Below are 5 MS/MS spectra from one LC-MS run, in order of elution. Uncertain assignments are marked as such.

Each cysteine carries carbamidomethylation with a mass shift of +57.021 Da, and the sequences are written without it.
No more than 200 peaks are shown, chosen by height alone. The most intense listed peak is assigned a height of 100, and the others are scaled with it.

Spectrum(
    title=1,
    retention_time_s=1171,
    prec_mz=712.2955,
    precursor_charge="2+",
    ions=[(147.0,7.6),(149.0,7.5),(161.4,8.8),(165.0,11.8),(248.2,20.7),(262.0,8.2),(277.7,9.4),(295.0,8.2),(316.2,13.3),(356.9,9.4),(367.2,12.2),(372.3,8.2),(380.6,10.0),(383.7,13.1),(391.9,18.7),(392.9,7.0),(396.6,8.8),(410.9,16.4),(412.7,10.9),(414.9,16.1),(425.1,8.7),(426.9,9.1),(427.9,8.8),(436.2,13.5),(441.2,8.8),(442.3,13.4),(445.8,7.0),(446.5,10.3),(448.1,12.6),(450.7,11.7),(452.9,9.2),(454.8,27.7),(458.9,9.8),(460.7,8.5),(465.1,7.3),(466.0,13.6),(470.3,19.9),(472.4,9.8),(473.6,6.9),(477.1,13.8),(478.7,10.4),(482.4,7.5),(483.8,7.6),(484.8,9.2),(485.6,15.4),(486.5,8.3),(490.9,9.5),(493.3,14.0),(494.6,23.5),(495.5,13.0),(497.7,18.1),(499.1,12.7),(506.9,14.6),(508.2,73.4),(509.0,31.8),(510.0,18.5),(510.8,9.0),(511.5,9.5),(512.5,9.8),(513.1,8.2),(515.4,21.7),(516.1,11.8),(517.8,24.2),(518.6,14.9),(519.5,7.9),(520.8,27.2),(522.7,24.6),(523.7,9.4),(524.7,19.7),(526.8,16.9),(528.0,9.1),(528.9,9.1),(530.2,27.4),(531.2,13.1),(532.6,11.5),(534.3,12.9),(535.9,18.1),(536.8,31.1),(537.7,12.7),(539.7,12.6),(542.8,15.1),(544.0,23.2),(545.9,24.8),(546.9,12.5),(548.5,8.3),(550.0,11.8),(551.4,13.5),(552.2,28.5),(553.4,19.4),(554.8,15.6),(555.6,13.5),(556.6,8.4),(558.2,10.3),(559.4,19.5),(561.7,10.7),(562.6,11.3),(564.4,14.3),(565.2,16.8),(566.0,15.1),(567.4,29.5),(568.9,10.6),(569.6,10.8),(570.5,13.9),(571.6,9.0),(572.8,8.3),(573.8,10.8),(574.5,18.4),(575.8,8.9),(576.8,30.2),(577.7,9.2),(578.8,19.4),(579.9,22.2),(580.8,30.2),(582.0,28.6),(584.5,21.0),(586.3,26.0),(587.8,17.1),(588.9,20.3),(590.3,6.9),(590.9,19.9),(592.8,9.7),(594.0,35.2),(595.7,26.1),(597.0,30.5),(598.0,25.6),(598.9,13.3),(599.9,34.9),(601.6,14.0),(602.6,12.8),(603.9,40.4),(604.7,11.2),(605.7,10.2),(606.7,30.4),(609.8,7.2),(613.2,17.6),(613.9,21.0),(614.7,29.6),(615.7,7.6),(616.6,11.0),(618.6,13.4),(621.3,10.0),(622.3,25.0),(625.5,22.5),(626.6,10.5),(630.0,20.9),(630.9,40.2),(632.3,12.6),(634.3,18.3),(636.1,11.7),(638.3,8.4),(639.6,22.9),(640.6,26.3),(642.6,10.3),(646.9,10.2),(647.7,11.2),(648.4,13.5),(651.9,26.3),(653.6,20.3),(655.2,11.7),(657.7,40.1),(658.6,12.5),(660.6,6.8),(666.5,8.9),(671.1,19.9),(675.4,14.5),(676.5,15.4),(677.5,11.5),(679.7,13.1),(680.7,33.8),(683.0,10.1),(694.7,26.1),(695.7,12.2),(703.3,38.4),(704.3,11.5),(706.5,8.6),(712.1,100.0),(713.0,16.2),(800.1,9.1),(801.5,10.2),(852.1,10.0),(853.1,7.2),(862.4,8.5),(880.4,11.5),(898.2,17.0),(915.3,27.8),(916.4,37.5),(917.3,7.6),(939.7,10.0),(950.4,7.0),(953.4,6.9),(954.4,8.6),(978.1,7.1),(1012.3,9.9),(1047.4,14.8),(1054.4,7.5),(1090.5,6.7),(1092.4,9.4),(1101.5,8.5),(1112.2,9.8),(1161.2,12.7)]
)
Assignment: N[Deamidated]M[Oxidation]AHTNDDPYTK [45%]; NM[Oxidation]AHTN[Deamidated]DDPYTK [30%]
Fragment annotation for the leading candidate:
m/z 147.0: y1
m/z 248.2: y2
m/z 508.2: y4
m/z 953.4: y8
m/z 1090.5: y9
m/z 545.9: y9(2+)
m/z 916.4: b8
m/z 316.2: b3-H2O
m/z 703.3: parent-H2O(2+)
m/z 917.3: b8 M+1

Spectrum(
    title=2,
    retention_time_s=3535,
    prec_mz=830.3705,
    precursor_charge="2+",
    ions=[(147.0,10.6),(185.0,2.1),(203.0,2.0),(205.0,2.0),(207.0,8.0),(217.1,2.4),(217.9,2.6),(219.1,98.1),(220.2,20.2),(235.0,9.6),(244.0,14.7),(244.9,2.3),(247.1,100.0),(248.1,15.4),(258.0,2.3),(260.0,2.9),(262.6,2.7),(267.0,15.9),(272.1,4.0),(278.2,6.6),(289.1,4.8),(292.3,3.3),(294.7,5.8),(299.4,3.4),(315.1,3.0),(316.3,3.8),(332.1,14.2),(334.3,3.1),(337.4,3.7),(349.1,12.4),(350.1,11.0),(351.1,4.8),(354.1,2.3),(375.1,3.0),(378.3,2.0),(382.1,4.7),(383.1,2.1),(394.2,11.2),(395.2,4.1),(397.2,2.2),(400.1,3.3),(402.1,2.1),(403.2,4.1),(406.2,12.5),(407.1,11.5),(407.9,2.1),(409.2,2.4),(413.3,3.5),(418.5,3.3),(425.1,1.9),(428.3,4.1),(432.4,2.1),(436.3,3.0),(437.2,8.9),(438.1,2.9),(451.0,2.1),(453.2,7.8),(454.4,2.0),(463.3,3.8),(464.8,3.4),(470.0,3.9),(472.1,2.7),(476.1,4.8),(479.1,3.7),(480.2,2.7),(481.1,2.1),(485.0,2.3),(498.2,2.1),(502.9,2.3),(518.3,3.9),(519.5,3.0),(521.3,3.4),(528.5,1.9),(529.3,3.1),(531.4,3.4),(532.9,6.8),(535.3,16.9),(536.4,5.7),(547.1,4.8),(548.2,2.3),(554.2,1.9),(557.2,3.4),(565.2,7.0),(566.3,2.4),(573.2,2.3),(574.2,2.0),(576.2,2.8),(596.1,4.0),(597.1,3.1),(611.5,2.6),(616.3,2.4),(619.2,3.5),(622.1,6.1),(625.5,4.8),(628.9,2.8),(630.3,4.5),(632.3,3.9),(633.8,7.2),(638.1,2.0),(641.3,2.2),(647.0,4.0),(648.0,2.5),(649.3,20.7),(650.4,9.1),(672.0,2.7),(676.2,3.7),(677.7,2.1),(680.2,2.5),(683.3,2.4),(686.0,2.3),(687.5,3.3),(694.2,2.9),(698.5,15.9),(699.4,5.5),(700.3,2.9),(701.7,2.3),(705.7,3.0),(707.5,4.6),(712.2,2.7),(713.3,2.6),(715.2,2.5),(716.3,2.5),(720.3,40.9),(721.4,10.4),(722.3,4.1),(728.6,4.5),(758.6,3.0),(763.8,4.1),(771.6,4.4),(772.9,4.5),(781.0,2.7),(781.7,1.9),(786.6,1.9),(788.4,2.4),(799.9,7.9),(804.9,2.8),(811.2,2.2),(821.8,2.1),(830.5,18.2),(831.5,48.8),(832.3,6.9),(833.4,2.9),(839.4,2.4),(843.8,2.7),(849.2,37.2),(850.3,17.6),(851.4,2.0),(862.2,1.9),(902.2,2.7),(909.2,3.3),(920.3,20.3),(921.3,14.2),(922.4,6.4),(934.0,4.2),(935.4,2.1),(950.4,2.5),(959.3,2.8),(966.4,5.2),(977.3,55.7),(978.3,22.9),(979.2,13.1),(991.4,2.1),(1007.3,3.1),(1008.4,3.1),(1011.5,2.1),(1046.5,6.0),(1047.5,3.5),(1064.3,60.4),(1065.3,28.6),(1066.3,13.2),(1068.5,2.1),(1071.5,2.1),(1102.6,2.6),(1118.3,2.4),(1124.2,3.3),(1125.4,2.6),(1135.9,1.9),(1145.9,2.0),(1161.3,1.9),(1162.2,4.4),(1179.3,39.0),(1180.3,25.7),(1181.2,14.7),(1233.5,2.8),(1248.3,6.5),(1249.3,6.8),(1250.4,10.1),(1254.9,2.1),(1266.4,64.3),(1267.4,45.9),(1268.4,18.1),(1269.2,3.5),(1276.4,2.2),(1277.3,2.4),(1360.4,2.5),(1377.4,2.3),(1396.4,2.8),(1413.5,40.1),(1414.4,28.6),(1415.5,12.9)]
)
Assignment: VFFSN[Deamidated]SGAEANEGAMK [98%]
Calculated mass: 1658.7246 Da | Backbone bonds with an ion: 14 of 15 | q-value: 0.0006 | Source protein: Acetylornithine aminotransferase (argD, D6GTY0)
Fragment annotation:
m/z 147.0: y1
m/z 278.2: y2
m/z 349.1: y3
m/z 406.2: y4
m/z 535.3: y5
m/z 649.3: y6
m/z 720.3: y7
m/z 849.2: y8
m/z 920.3: y9
m/z 977.3: y10
m/z 1064.3: y11
m/z 1179.3: y12
m/z 1266.4: y13
m/z 1413.5: y14
m/z 247.1: b2
m/z 394.2: b3
m/z 596.1: b5
m/z 683.3: b6
m/z 811.2: b8
m/z 332.1: y3-NH3
m/z 959.3: y10-H2O
m/z 1161.3: y12-H2O
m/z 219.1: a2
m/z 453.2: a4
m/z 712.2: a7
m/z 395.2: b3 M+1
m/z 536.4: y5 M+1
m/z 650.4: y6 M+1
m/z 721.4: y7 M+1
m/z 850.3: y8 M+1
m/z 921.3: y9 M+1
m/z 978.3: y10 M+1
m/z 1065.3: y11 M+1
m/z 1180.3: y12 M+1
m/z 1267.4: y13 M+1
m/z 1414.4: y14 M+1

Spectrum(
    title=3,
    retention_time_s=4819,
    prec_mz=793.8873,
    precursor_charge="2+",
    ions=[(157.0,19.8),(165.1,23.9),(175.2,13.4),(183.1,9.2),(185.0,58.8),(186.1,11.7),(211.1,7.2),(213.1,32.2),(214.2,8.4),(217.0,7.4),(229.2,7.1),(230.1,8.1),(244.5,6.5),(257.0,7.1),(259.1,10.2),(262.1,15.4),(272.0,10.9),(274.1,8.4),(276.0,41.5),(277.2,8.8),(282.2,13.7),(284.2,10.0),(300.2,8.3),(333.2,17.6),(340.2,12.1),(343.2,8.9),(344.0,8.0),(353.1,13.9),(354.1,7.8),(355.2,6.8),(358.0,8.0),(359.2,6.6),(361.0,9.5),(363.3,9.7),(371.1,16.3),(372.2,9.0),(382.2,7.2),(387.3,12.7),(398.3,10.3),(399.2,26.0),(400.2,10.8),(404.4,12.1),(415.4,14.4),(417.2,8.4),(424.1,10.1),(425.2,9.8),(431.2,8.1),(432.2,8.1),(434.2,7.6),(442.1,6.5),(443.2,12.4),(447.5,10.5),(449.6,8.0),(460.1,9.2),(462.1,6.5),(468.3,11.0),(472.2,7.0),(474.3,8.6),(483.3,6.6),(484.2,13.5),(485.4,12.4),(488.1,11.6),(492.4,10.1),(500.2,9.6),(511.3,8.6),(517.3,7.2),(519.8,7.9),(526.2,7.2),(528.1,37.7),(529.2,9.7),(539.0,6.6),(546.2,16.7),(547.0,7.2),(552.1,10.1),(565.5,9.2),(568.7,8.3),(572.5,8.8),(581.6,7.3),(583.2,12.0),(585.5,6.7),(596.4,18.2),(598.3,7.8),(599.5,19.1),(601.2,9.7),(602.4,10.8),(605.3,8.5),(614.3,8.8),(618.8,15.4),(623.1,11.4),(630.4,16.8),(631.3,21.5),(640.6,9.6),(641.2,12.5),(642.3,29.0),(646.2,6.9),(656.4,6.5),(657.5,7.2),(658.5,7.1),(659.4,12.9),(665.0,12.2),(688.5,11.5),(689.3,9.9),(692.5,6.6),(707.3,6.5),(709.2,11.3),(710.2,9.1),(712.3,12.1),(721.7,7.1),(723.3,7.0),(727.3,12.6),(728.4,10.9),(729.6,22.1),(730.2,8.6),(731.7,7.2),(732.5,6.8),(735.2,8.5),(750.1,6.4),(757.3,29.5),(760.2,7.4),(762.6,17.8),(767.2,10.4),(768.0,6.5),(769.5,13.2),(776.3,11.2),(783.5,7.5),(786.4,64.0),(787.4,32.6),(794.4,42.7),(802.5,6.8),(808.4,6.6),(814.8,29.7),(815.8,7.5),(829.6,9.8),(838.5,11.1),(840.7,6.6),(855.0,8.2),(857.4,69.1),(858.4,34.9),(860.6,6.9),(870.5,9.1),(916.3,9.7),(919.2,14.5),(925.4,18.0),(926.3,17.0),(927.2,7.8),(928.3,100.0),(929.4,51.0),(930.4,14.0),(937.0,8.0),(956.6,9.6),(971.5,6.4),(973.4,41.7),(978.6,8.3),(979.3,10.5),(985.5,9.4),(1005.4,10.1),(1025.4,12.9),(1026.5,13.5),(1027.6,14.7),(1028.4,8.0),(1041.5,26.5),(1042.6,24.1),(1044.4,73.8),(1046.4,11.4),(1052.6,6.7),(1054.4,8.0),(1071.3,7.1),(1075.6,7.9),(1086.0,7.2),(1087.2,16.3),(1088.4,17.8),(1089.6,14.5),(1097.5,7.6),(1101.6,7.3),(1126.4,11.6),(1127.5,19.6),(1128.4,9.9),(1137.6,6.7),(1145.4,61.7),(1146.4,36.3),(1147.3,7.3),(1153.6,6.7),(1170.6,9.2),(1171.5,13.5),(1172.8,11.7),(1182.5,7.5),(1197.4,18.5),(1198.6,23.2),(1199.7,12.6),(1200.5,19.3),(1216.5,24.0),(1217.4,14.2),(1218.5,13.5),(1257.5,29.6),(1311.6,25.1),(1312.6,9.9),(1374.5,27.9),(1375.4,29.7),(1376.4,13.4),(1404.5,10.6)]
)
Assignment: EN[Deamidated]GDELAAGVNELVR [99%]
Calculated mass: 1585.7584 Da | Backbone bonds with an ion: 9 of 14 | Source protein: DNA-directed RNA polymerase subunit beta (rpoB, E8RK56)
Fragment annotation:
m/z 175.2: y1
m/z 274.1: y2
m/z 387.3: y3
m/z 630.4: y5
m/z 786.4: y7
m/z 857.4: y8
m/z 928.3: y9
m/z 1041.5: y10
m/z 1170.6: y11
m/z 417.2: b4
m/z 546.2: b5
m/z 730.2: b7
m/z 1200.5: b12
m/z 1153.6: y11-NH3
m/z 528.1: b5-H2O
m/z 641.2: b6-H2O
m/z 1054.4: b11-NH3
m/z 1182.5: b12-H2O
m/z 217.0: a2
m/z 712.3: y6-NH3 or b7-H2O
m/z 547.0: b5 M+1
m/z 787.4: y7 M+1
m/z 929.4: y9 M+1

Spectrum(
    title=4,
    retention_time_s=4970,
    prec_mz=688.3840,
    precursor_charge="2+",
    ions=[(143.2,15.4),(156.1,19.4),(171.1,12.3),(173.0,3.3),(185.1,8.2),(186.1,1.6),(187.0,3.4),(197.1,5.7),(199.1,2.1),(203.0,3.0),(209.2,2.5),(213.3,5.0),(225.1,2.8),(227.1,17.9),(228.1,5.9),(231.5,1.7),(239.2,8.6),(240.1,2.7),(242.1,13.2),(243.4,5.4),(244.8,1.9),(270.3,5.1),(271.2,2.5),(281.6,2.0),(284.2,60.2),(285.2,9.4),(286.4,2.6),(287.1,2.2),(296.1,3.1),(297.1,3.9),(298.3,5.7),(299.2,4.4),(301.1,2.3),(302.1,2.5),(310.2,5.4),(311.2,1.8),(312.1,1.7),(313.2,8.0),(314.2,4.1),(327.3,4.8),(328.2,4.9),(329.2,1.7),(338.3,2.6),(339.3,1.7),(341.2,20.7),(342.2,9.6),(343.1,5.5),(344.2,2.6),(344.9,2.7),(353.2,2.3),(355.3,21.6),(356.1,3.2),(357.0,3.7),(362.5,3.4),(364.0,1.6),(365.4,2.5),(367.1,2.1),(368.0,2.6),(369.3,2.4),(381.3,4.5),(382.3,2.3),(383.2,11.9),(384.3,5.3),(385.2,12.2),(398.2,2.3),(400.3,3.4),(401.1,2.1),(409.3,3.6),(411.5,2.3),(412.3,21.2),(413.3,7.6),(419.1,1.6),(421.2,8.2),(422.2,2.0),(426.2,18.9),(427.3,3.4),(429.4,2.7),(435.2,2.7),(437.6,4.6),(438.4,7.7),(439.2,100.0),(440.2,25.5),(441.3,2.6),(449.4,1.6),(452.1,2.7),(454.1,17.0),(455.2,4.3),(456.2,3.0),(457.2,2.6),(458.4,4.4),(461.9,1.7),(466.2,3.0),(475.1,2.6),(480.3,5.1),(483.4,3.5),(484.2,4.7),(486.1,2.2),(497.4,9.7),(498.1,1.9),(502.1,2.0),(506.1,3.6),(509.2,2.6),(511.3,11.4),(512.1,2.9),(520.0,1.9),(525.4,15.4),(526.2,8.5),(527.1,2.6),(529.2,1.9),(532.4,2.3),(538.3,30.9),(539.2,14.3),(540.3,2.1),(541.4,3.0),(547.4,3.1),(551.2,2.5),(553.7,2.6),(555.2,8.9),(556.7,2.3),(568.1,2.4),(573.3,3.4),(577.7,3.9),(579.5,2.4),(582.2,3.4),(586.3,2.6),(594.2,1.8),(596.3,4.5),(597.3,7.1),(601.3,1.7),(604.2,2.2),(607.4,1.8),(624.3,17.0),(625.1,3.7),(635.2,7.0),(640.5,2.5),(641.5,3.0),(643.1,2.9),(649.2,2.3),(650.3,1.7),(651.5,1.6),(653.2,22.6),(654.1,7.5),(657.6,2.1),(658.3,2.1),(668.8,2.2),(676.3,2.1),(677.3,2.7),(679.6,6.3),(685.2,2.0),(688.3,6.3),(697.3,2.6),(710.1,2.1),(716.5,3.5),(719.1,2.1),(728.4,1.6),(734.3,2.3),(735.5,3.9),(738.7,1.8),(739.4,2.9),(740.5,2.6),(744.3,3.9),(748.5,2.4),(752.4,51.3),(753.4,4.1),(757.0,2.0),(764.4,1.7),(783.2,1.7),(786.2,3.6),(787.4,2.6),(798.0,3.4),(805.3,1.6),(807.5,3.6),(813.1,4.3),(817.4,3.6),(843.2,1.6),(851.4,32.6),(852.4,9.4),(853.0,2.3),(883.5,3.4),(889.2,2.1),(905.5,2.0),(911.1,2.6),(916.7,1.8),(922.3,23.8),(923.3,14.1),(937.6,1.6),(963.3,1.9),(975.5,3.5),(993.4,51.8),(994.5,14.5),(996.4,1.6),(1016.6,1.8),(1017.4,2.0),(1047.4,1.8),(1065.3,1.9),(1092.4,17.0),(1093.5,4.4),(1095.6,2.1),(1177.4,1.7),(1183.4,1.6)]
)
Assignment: GLIVAAVVDVPDAH [99%]
Calculated mass: 1374.7507 Da | Backbone bonds with an ion: 11 of 13 | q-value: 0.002 | Source protein: Acetylornithine aminotransferase (argD, D6GTY0)
Fragment annotation:
m/z 156.1: y1
m/z 227.1: y2
m/z 439.2: y4
m/z 538.3: y5
m/z 653.2: y6
m/z 752.4: y7
m/z 851.4: y8
m/z 922.3: y9
m/z 993.4: y10
m/z 1092.4: y11
m/z 171.1: b2
m/z 284.2: b3
m/z 383.2: b4
m/z 454.1: b5
m/z 525.4: b6
m/z 624.3: b7
m/z 421.2: y4-H2O
m/z 734.3: y7-H2O
m/z 975.5: y10-H2O
m/z 143.2: a2
m/z 355.3: a4
m/z 426.2: a5 or y8(2+)
m/z 497.4: y10(2+) or a6
m/z 422.2: y4-H2O M+1
m/z 440.2: y4 M+1
m/z 455.2: b5 M+1
m/z 539.2: y5 M+1
m/z 625.1: b7 M+1
m/z 654.1: y6 M+1
m/z 753.4: y7 M+1
m/z 852.4: y8 M+1
m/z 923.3: y9 M+1
m/z 994.5: y10 M+1
m/z 1093.5: y11 M+1

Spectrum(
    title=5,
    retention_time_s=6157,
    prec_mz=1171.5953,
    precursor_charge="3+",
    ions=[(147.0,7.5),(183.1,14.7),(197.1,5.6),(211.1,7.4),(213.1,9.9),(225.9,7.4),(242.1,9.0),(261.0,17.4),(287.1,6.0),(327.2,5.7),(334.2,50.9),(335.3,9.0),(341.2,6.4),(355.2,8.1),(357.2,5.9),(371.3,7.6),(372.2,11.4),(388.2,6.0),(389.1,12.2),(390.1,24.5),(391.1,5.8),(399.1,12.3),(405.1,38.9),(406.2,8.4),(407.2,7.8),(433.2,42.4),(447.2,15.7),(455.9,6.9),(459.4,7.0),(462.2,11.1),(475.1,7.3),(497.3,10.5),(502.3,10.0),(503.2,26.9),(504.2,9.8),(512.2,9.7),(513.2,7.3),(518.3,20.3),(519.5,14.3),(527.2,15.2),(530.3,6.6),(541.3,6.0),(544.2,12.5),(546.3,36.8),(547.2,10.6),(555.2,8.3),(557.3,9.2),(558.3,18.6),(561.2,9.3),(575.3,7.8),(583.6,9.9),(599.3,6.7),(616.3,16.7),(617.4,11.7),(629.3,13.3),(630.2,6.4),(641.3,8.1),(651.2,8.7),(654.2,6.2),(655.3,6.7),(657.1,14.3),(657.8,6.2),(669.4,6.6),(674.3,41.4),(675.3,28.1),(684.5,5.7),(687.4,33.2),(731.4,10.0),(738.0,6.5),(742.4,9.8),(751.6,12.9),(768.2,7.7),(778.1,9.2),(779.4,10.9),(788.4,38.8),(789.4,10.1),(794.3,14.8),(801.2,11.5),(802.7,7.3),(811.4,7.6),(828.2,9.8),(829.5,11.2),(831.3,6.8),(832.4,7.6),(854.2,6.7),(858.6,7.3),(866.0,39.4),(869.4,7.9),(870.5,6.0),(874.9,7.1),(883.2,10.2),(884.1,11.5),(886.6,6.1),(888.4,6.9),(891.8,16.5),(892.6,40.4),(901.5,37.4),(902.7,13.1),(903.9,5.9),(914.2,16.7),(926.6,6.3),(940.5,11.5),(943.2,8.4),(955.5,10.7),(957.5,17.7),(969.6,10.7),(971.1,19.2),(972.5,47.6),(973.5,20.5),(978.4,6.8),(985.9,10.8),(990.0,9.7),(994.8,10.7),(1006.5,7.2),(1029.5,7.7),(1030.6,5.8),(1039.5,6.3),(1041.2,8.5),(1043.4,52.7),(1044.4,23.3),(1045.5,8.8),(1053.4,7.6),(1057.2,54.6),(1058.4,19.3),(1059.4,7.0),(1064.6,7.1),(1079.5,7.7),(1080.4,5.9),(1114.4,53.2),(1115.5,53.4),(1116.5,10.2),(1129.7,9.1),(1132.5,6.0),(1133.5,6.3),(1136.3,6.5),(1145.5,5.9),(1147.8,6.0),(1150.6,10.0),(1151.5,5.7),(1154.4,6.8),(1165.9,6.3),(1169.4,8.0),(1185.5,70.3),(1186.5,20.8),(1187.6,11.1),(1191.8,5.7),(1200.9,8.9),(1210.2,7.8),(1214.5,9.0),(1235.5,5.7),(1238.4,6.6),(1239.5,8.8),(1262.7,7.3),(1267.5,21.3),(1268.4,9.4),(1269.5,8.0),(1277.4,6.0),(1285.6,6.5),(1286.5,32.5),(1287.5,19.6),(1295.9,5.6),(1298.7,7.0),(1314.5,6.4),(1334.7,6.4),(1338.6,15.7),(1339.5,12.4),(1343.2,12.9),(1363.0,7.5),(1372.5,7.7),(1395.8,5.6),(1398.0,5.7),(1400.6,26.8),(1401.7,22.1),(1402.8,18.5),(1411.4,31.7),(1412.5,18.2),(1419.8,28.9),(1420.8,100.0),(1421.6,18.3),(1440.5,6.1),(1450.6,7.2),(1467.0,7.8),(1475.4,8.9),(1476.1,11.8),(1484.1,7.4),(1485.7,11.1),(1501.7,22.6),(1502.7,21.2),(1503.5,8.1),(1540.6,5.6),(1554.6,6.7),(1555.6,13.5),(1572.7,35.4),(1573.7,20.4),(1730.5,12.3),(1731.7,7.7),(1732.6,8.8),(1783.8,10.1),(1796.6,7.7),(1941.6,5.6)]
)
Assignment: FADVLQ[Deamidated]PGNHGTTYGGNPIATNTAAAALTAIIENK [35%]; FADVLQPGN[Deamidated]HGTTYGGNPIATNTAAAALTAIIENK [35%]; FADVLQPGNHGTTYGGN[Deamidated]PIATNTAAAALTAIIENK [15%]
Source protein: Acetylornithine aminotransferase (argD, D6GTY0)
Fragment annotation for the leading candidate:
m/z 147.0: y1
m/z 261.0: y2
m/z 390.1: y3
m/z 503.2: y4
m/z 616.3: y5
m/z 687.4: y6
m/z 788.4: y7
m/z 901.5: y8
m/z 972.5: y9
m/z 1043.4: y10
m/z 1185.5: y12
m/z 1400.6: y14
m/z 1501.7: y15
m/z 1572.7: y16
m/z 1285.6: y26(2+)
m/z 1419.8: y29(2+)
m/z 334.2: b3
m/z 433.2: b4
m/z 546.3: b5
m/z 829.5: b8
m/z 866.0: b17(2+)
m/z 971.1: b19(2+)
m/z 1057.2: b21(2+)
m/z 1235.5: b25(2+)
m/z 372.2: y3-H2O
m/z 599.3: y5-NH3
m/z 669.4: y6-H2O
m/z 955.5: y9-NH3
m/z 811.4: b8-H2O
m/z 1114.4: b22(2+) or y11
m/z 391.1: y3 M+1
m/z 504.2: y4 M+1
m/z 547.2: b5 M+1
m/z 789.4: y7 M+1
m/z 973.5: y9 M+1
m/z 1044.4: y10 M+1
m/z 1186.5: y12 M+1
m/z 1401.7: y14 M+1
m/z 1573.7: y16 M+1

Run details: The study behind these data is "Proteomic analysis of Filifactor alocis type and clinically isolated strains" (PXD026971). The sample was taken from Filifactor alocis. Recorded for this sample: material: cells; medium: fastidious anaerobe agar; time: 3 days; extract: tryptic digest (PreOmics iST). The proteins underwent trypsin digestion. MS/MS on Orbitrap Fusion, fragmentation by HCD. The fragment scans are low resolution (about ±0.5 m/z).